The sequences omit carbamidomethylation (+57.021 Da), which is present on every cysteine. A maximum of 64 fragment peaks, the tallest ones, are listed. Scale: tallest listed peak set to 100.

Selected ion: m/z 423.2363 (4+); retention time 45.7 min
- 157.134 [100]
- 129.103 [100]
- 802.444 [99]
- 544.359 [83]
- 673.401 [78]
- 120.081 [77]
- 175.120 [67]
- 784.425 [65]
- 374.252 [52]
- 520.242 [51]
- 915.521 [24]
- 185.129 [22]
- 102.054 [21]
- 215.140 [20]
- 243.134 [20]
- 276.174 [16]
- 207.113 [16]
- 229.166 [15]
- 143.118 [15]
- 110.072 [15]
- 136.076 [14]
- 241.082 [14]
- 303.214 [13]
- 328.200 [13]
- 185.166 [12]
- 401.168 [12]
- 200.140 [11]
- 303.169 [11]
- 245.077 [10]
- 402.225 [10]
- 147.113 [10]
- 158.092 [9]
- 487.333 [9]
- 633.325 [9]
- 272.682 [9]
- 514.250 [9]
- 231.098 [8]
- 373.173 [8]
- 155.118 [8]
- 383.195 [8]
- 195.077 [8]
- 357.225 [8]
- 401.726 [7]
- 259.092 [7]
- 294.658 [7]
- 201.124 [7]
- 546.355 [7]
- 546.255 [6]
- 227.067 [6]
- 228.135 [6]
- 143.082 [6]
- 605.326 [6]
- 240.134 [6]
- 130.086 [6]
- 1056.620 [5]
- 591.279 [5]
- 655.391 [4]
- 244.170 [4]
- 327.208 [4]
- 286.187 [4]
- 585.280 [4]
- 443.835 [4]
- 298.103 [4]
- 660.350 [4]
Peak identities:
157.13 → int(IA-CO)
802.44 → y_7
544.36 → y_5
673.40 → y_6
120.08 → imm. F
175.12 → y_1
784.43 → y_7-H2O
374.25 → y_3
520.24 → b_4
915.52 → y_8
185.13 → int(IA)
215.14 → int(IE-CO)
243.13 → int(IE)
276.17 → b_2
241.08 → int(EE-H2O)
303.21 → y_2
328.20 → y_6-H2O 2+
200.14 → int(AK)
245.08 → int(ED)
158.09 → y_1-NH3
487.33 → y_4
633.33 → b_5
272.68 → y_5 2+
231.10 → int(EE-CO)
373.17 → int(KED)
357.23 → y_3-NH3
401.73 → y_7 2+
259.09 → int(EE)
227.07 → int(ED-H2O)
143.08 → int(AA)
655.39 → y_6-H2O
244.17 → y_4 2+
286.19 → y_2-NH3
Best hit: FKEDIAAIEEGIAKR (prob. 0.99)
Chemical formula: C75H124N20O24; Calculated mass: 1688.9097 Da; Precursor mass error: +3.8 ppm; Matched intensity: 72%; From protein: Uncharacterized protein (HMPREF9195_00429, A0AA87NTM1); Neutral mass: 1688.916 Da; Order taken from the database: F1-K2, E3-D4

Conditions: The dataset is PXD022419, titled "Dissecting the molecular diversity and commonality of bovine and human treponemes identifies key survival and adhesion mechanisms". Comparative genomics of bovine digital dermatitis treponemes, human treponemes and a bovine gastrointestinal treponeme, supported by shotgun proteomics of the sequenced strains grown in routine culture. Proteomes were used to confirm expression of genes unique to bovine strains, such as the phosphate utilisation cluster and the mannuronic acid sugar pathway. Recorded for this sample: material: cell pellet. Digested with trypsin. The measurements were made on Q Exactive.